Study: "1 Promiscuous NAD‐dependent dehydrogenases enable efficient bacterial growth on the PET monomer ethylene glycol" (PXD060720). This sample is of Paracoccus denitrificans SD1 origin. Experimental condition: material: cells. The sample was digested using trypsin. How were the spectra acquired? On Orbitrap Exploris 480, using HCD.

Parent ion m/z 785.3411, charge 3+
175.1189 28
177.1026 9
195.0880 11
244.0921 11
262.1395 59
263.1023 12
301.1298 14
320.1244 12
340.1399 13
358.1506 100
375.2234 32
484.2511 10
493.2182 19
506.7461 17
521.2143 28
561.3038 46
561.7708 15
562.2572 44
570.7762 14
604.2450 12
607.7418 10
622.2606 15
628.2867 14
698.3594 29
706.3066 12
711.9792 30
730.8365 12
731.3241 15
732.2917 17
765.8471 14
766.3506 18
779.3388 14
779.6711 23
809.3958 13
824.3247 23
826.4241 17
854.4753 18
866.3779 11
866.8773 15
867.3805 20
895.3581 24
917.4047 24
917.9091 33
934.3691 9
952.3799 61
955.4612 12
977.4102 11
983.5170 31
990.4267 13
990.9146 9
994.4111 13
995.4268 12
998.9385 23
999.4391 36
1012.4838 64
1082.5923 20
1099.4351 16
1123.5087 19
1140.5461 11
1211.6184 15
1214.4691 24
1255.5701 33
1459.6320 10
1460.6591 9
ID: YGHYTSDAGFDQGEQHWLDK
Confidence: 99%
PTMs: none
Elemental formula: C105H140N28O35
Mass error: -0.9 ppm
Bonds covered: 16 of 19
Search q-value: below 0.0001
Protein match: Poly(R)-hydroxyalkanoic acid synthase, class I (Pden_0958, A1B0M5)
Position in protein: 709-728
Neutral mass: 2353.001 Da
What each peak is: 358.1506 b3, 1012.4838 y8, 952.3799 b9, 262.1395 y2, 561.3038 y4, 562.2572 y9-NH3++, 999.4391 y17++ 13C, 917.9091 y16++ 13C, 1255.5701 y10, 375.2234 y3, 711.9792 y18+++, 698.3594 y5, 521.2143 b4, 1214.4691 b11, 917.4047 y16++, 895.3581 b8, 998.9385 y17++, 779.6711 precursor-NH3+++, 824.3247 b7, 867.3805 y15++ 13C, 493.2182 a4, 1123.5087 y9-NH3, 766.3506 y13++ 13C, 506.7461 y8++, 826.4241 y6, 1099.4351 b10, 622.2606 b5, 866.8773 y15++, 561.7708 y9-H2O++, 301.1298 int. HY, 779.3388 precursor-H2O+++, 628.2867 y10++, 765.8471 y13++, 570.7762 y9++, 340.1399 b3-H2O, 809.3958 y6-NH3, 990.4267 y17-NH3++, 604.2450 b5-H2O, 320.1244 int. GFD, 263.1023 int. FD, 955.4612 y7, 1140.5461 y9, 244.0921 int. DQ, 195.0880 int. GH, 607.7418 b11++, 934.3691 b9-H2O